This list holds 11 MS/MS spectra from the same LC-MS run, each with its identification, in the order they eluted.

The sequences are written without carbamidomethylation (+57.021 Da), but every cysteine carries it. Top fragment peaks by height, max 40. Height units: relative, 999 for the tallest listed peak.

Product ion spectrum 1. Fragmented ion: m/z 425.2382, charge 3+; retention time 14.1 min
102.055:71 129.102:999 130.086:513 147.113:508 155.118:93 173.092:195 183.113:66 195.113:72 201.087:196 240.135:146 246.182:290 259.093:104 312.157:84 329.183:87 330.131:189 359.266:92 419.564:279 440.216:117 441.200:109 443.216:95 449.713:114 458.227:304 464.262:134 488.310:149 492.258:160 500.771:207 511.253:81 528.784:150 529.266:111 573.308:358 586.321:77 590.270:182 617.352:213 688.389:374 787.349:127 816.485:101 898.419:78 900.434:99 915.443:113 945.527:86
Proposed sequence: KAEEKAEEIVK, confident, 99%
Peak annotations: y1 147.113, y2 246.182, y3 359.266, y4 488.310, y5 617.352, y6 688.389, y7 816.485, y8 945.527, y10 2+ 573.308, b3 329.183, b4 458.227, b5 586.321, b8 915.443, y1-H2O 129.102, y1-NH3 130.086, y8-H2O 2+ 464.262, y9-H2O 2+ 528.784, b2-NH3 183.113, b3-NH3 312.157, b4-H2O 440.216, b4-NH3 441.200, b8-NH3 898.419, b8-NH3 2+ 449.713, precursor-NH3 3+ 419.564, internal-AE-CO 173.092, internal-AE 201.087, internal-EE 259.093, internal-AEE 330.131, internal-AEEI 443.216, imm(E) 102.055

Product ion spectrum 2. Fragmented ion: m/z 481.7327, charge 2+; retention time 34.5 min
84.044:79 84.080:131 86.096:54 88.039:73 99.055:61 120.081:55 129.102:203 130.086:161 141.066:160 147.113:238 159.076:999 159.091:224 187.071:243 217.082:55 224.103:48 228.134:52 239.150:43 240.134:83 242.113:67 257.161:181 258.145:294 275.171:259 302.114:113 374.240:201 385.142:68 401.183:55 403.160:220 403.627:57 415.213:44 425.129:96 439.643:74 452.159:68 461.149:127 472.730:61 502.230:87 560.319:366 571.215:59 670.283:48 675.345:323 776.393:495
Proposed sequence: DATDWVQK, confident, 99%
Peak annotations: y1 147.113, y2 275.171, y3 374.240, y4 560.319, y5 675.345, y6 776.393, b2 187.071, y1-H2O 129.102, y1-NH3 130.086, y2-H2O 257.161, y2-NH3 258.145, y7-H2O 2+ 415.213, b5-H2O 571.215, b6-H2O 670.283, a1 88.039, a2 159.076, precursor-H2O 2+ 472.730, internal-TD 217.082, internal-VQ 228.134, internal-DW 302.114, internal-DWV 401.183, internal-TDW 403.160, internal-TDWV 502.230, imm(Q-NH3) 84.044, imm(K-NH3) 84.080, imm(W) 159.091

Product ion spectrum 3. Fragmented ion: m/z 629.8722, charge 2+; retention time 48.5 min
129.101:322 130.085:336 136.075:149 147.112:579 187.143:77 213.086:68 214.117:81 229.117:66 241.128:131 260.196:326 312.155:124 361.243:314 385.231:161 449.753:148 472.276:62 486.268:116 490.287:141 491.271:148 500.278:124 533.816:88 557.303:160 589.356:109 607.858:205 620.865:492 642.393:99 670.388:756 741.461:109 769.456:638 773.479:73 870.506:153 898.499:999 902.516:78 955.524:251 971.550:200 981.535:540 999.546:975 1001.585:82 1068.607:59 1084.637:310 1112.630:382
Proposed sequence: TRVEAIVETIK, confident, 99%
Peak annotations: y1 147.112, y2 260.196, y3 361.243, y4 490.287, y5 589.356, y7 773.479, y8 902.516, y9 1001.585, b4 486.268, b5 557.303, b6 670.388, b7 769.456, b7 2+ 385.231, b8 898.499, b8 2+ 449.753, b9 999.546, b9 2+ 500.278, b10 1112.630, y1-H2O 129.101, y1-NH3 130.085, y4-H2O 472.276, b2-NH3 241.128, b9-H2O 981.535, b9-H2O 2+ 491.271, a6 642.393, a7 741.461, a8 870.506, a9 971.550, a10 1084.637, precursor-H2O 2+ 620.865, internal-VE 229.117

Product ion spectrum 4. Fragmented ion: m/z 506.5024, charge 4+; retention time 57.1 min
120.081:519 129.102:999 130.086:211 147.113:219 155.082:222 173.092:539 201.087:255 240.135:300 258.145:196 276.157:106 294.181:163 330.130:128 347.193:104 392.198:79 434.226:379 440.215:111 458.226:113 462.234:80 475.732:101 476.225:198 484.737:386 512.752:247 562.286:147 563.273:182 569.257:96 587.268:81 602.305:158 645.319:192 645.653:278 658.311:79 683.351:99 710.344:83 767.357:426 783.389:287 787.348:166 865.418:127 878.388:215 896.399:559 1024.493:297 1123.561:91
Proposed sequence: AEEKAEEIVKEGFESAEK, confident, 99%
Peak annotations: y1 147.113, y2 276.157, y3 347.193, y4 434.226, y5 563.273, y6 710.344, y7 767.357, y8 896.399, y9 1024.493, y9 2+ 512.752, y10 1123.561, y10 2+ 562.286, y12 2+ 683.351, y14 2+ 783.389, b2 201.087, b3 330.130, b4 458.226, b6 658.311, b7 787.348, y1-H2O 129.102, y1-NH3 130.086, y2-H2O 258.145, y8-H2O 878.388, b4-H2O 440.215, b16-H2O 2+ 865.418, a2 173.092, internal-KEGF 462.234, imm(F) 120.081

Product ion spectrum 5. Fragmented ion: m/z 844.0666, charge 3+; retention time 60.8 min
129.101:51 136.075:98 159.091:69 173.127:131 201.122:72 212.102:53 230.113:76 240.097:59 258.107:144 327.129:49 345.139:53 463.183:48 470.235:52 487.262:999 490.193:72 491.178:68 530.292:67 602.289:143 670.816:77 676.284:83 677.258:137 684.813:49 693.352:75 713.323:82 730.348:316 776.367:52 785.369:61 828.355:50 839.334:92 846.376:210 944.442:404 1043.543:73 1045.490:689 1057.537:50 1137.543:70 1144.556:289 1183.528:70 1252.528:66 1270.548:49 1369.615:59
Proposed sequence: QESYWYKGTGSVVTVDQDPNTR, probable, 90%
Peak annotations: y4 487.262, y5 602.289, y6 730.348, y8 944.442, y9 1045.490, y10 1144.556, b2 258.107, b3 345.139, y4-NH3 470.235, y6-NH3 713.323, y7-NH3 828.355, b2-H2O 240.097, b3-H2O 327.129, b4-H2O 490.193, b4-NH3 491.178, b5-NH3 677.258, b6-H2O 839.334, b12-NH3 1369.615, b12-H2O 2+ 684.813, b14-NH3 2+ 785.369, a2 230.113, internal-VT-CO 173.127, internal-VT 201.122, internal-PN 212.102, imm(Y) 136.075, imm(W) 159.091

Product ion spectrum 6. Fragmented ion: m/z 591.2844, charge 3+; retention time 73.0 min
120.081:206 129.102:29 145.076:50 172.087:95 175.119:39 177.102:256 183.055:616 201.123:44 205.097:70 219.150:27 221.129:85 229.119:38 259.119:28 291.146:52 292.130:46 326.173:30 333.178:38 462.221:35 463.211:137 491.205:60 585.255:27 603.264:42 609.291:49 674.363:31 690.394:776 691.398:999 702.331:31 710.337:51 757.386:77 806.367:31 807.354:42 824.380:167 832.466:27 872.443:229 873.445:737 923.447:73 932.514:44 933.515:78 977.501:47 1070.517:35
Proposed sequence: VESTGEVFVNTFEGEK, confident, 99%
Peak annotations: y3 333.178, y4 462.221, y5 609.291, y6 710.337, y7 824.380, y8 923.447, y9 1070.517, b2 229.119, b6 603.264, b7 702.331, y1-H2O 129.102, y7-H2O 806.367, y7-NH3 807.354, b6-H2O 585.255, a2 201.123, imm(F) 120.081

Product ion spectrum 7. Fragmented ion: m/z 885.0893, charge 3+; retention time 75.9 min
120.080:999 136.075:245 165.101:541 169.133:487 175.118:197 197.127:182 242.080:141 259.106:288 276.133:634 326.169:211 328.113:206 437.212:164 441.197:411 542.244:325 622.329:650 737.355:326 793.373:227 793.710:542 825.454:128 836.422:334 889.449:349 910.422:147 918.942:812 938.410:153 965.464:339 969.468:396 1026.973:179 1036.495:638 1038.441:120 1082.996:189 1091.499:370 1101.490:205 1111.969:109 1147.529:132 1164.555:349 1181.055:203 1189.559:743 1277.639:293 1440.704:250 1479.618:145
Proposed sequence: FQPVEDTPNGQYLQAEVDGKFDR, confident, 99%
Peak annotations: y1 175.118, y3 437.212, y5 622.329, y6 737.355, y7 836.422, y8 965.464, y9 1036.495, y10 1164.555, y11 1277.639, y12 1440.704, y16 2+ 918.942, y17 2+ 969.468, y18 2+ 1026.973, y19 2+ 1091.499, y21 2+ 1189.559, y21 3+ 793.373, b2 276.133, y10-NH3 1147.529, y16-NH3 2+ 910.422, y19-NH3 2+ 1082.996, y21-NH3 2+ 1181.055, b2-NH3 259.106, internal-PV-CO 169.133, internal-PV 197.127, internal-PVE 326.169, internal-PVED 441.197, internal-PVEDT 542.244, imm(F) 120.080, imm(Y) 136.075, y21 3+ 13C 793.710

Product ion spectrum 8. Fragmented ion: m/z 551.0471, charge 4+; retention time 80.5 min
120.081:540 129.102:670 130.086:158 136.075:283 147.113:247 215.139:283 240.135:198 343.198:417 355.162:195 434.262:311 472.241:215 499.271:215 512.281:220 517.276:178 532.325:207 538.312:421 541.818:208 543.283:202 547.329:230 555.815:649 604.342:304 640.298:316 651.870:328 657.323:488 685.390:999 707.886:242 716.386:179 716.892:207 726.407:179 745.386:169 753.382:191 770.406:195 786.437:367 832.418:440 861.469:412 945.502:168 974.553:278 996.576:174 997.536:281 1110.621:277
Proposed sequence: KLDDANLEAEKLANELTSVK, probable, 90%
Peak annotations: y1 147.113, y4 434.262, y8 861.469, y9 974.553, y12 2+ 651.870, y13 2+ 716.386, b4 472.241, b5 543.283, b6 657.323, b7 770.406, y1-H2O 129.102, y1-NH3 130.086, b6-NH3 640.298, b7-NH3 753.382, y13 2+ 13C 716.892

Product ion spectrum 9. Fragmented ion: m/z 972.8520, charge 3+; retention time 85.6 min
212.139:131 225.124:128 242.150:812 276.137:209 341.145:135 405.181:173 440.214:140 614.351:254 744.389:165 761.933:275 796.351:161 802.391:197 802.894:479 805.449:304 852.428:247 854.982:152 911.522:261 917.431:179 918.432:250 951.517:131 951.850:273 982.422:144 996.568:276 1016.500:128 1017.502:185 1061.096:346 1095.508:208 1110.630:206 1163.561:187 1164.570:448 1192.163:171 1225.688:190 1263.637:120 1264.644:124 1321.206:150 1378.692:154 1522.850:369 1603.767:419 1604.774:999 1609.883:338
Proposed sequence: M[Oxidation]KEEYVEGILVSPTVLENRVPEQLK, confident, 99%
Peak annotations: y5 614.351, y10 1225.688, y13 1522.850, y13 2+ 761.933, y14 1609.883, y14 2+ 805.449, y15 2+ 854.982, y16 2+ 911.522, y18 2+ 996.568, y19 2+ 1061.096, y20 2+ 1110.630, y21 2+ 1192.163, y23 2+ 1321.206, b2 276.137, b3 405.181, b6 796.351, b8 982.422, b9 1095.508, b2-CH4SO 212.139, precursor-CH4SO 3+ 951.517, internal-QL 242.150, precursor-CH4SO 3+ 13C 951.850

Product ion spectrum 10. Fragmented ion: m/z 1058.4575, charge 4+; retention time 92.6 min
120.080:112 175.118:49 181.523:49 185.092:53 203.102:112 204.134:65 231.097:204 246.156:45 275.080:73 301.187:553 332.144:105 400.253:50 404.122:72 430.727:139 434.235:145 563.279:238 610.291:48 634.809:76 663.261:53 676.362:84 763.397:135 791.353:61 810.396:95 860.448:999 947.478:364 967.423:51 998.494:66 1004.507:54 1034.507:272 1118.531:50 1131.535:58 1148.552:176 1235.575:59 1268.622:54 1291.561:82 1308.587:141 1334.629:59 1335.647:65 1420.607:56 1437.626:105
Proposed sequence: TETPYSEADKIVDSM[Oxidation]NFGELCNEFECNSSPSIESTAR, probable, 90%
Peak annotations: y1 175.118, y2 246.156, y4 434.235, y5 563.279, y6 676.362, y7 763.397, y8 860.448, y8 2+ 430.727, y9 947.478, y10 1034.507, y11 1148.552, y12 1308.587, y13 1437.626, b2 231.097, b3 332.144, b11 1235.575, y11-NH3 1131.535, y12-NH3 1291.561, y13-NH3 1420.607, a2 203.102, internal-SP 185.092, internal-CN 275.080, internal-CNE 404.122, internal-PYSEAD 663.261, imm(F) 120.080

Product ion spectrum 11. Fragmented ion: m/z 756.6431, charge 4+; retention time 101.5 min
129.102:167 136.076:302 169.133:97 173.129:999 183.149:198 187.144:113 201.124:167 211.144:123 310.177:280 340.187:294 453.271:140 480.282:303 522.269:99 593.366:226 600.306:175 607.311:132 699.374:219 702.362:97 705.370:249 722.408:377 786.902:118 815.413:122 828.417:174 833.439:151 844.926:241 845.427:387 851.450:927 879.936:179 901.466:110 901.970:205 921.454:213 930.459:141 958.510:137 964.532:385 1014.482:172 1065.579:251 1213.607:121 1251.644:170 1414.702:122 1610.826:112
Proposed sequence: TVPLEIM[Oxidation]VEGEKAPVYGETLEELGLYK, probable, 90%
Peak annotations: y2 310.177, y4 480.282, y5 593.366, y6 722.408, y7 851.450, y8 964.532, y9 1065.579, y11 1251.644, y12 1414.702, y14 1610.826, b2 201.124, y1-H2O 129.102, y7-H2O 833.439, a2 173.129, internal-PL-CO 183.149, internal-PL 211.144, internal-PLE 340.187, internal-PLEI 453.271, internal-PLEIM[Oxidation] 600.306, internal-PLEIM[Oxidation]V 699.374, imm(Y) 136.076

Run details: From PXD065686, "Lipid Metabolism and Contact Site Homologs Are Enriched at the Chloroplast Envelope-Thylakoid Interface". This sample is of Lathyrus oleraceus origin. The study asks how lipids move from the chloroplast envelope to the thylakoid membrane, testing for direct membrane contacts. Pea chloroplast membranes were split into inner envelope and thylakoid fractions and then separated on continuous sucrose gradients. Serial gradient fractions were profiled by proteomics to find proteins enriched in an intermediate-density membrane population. Recorded for this sample: material: chloroplast membrane fraction; extract: sucrose gradient membrane fraction, in-gel tryptic digest. Digestion of the proteins employed trypsin. The data come from Orbitrap Eclipse.